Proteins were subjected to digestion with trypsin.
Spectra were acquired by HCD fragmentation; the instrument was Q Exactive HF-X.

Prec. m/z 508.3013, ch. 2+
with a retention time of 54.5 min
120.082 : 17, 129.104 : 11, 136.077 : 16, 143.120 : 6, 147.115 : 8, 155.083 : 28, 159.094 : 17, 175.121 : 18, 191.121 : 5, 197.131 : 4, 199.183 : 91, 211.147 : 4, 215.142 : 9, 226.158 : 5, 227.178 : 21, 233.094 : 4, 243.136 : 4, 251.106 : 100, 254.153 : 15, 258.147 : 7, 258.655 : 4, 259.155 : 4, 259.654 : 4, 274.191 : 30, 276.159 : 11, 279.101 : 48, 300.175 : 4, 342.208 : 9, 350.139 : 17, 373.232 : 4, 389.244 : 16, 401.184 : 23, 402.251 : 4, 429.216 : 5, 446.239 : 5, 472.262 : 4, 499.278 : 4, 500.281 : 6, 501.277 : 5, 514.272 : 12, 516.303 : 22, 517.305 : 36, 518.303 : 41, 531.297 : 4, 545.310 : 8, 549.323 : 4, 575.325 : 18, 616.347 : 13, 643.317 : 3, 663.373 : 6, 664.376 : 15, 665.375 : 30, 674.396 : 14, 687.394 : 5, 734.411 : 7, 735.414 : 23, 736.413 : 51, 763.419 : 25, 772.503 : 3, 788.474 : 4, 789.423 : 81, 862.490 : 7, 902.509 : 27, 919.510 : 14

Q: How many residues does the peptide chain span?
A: Its length is 8 residues.

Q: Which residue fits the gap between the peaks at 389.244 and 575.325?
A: Gap 186.081: tryptophan (W), residue mass 186.079.

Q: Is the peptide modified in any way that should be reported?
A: No, none to report.

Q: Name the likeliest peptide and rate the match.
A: LLDVWLEK [0.99]

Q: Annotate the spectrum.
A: 129.104 y1-H2O, 147.115 y1, 159.094 imm W, 199.183 a2, 227.178 b2, 258.147 y2-H2O, 276.159 y2, 342.208 b3, 389.244 y3, 401.184 internal-DVW, 429.216 internal-WLE, 514.272 internal-LDVW, 575.325 y4, 674.396 y5, 789.423 y6, 902.509 y7
Likely also present: DYAFPLMR (2+, m/z 506.76): 175.121 y1, 279.101 b2, 350.139 b3, 516.303 y4, 663.373 y5, 734.411 y6